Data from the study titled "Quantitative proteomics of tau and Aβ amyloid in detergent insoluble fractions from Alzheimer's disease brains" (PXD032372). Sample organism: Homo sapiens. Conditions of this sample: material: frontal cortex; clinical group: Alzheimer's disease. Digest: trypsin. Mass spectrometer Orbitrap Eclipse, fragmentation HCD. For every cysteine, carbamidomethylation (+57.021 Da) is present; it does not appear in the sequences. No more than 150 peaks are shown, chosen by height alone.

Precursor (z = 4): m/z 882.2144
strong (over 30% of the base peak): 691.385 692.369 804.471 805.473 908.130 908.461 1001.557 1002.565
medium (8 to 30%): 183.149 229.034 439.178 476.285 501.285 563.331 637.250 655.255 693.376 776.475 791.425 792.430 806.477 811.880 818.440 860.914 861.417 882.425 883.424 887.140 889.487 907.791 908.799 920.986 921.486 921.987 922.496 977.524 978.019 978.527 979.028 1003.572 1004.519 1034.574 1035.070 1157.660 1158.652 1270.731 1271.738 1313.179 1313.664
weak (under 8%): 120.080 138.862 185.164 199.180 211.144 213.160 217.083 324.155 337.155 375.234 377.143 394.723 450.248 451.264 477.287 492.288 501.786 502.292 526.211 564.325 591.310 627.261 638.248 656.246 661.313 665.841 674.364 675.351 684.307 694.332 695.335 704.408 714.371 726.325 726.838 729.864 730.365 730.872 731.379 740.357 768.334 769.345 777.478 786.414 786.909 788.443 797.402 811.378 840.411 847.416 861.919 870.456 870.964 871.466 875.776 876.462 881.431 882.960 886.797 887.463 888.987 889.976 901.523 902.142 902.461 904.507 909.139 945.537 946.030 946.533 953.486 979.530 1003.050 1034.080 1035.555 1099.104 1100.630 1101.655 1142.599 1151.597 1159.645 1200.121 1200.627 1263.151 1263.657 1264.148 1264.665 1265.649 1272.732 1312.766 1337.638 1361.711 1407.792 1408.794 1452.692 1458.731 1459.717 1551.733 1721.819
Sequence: LIQHAQIPPEDSEIITNM(ox)AHLGVPIVTDSTLR selected as M+1
Reliability: 55%
Next best: something unlisted 45%
Peaks accounted for: 183.149 -> int. IP-28 | 185.164 -> int. IV-28 | 199.180 -> a2 | 211.144 -> int. IP | 213.160 -> int. IV | 217.083 -> int. SE | 324.155 -> int. PPE | 439.178 -> int. PPED | 450.248 -> int. IQHA | 451.264 -> b8(2+) | 476.285 -> y4 | 477.287 -> y4 13C | 492.288 -> b4 | 501.285 -> y9(2+) | 501.786 -> y9(2+) 13C | 502.292 -> y9(2+) 13C2 | 526.211 -> int. PPEDS | 563.331 -> b5 | 564.325 -> b10(2+) | 591.310 -> y5 | 655.255 -> int. PPEDSE | 674.364 -> b6-17 | 691.385 -> b6 | 692.369 -> y6 | 693.376 -> y6 13C | 704.408 -> y13(2+) | 729.864 -> b13(2+) | 730.365 -> b13(2+) 13C | 730.872 -> b13(2+) 13C2 | 731.379 -> b13(2+) 13C3 | 776.475 -> a7 | 777.478 -> a7 13C | 786.414 -> b14(2+) | 786.909 -> b14(2+) 13C | 791.425 -> y7 | 792.430 -> y7 13C | 804.471 -> b7 | 805.473 -> b7 13C | 806.477 -> b7 13C2 | 870.456 -> y16(2+) | 870.964 -> y16(2+) 13C | 871.466 -> y16(2+) 13C2 | 888.987 -> y17-64(2+) | 889.487 -> y17-64(2+) 13C | 901.523 -> b8 | 904.507 -> y8 | 907.791 -> y25(3+) | 908.130 -> y25(3+) 13C | 908.461 -> y25(3+) 13C2 | 908.799 -> y25(3+) 13C3 | 920.986 -> y17(2+) | 921.486 -> y17(2+) 13C | 921.987 -> y17(2+) 13C2 | 922.496 -> y17(2+) 13C3 | 977.524 -> y18(2+) | 978.019 -> y18(2+) 13C | 978.527 -> y18(2+) 13C2 | 979.028 -> y18(2+) 13C3 | 1001.557 -> y9 | 1002.565 -> y9 13C | 1003.572 -> y9 13C2 | 1034.080 -> y19(2+) | 1034.574 -> y19(2+) 13C | 1035.070 -> y19(2+) 13C2 | 1100.630 -> y10 | 1157.660 -> y11 | 1270.731 -> y12 | 1271.738 -> y12 13C | 1272.732 -> y12 13C2 | 1407.792 -> y13 | 1408.794 -> y13 13C | 1458.731 -> b13